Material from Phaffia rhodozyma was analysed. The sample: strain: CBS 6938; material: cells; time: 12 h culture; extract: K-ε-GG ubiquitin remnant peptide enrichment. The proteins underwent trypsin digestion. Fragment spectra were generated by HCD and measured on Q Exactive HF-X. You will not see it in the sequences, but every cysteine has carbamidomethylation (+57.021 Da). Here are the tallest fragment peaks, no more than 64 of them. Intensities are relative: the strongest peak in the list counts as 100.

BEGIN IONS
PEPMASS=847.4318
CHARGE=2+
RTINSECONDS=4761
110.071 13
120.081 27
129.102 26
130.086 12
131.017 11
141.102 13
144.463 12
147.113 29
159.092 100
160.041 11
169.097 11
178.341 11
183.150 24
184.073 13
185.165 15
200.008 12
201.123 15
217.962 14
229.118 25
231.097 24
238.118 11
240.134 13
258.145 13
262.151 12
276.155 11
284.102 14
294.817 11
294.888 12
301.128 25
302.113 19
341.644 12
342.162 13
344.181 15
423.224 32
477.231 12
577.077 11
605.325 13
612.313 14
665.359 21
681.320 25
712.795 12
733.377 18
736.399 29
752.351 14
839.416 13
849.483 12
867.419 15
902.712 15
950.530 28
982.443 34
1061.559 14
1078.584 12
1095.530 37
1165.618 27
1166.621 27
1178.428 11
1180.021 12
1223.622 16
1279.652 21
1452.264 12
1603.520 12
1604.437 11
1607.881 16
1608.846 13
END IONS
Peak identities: 147.113: y1 | 276.155: y2 | 423.224: y3 | 665.359: y4 | 736.399: y5 | 849.483: y6 | 950.530: y7 | 1078.584: y8 | 1165.618: y9 | 1279.652: y10 | 733.377: y11++ | 229.118: b2 | 129.102: y1-H2O | 130.086: y1-NH3 | 258.145: y2-H2O | 1061.559: y8-NH3 | 201.123: a2 | 120.081: imm(F) | 159.092: imm(W) | 1166.621: y9 isotope
Possible sequences: {"IDWNSQTLAK(gg)FEK": "99%"}
Chemical formula: C76H116N20O24 | Backbone bonds with an ion: 11 of 12 | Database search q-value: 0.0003 | Source protein: ATP-dependent RNA helicase DBP2-A (A0A0F7SPJ4) | Location: 72-84 | Neutral mass: 1692.849 Da | Residues the ladder does not order: I1-D2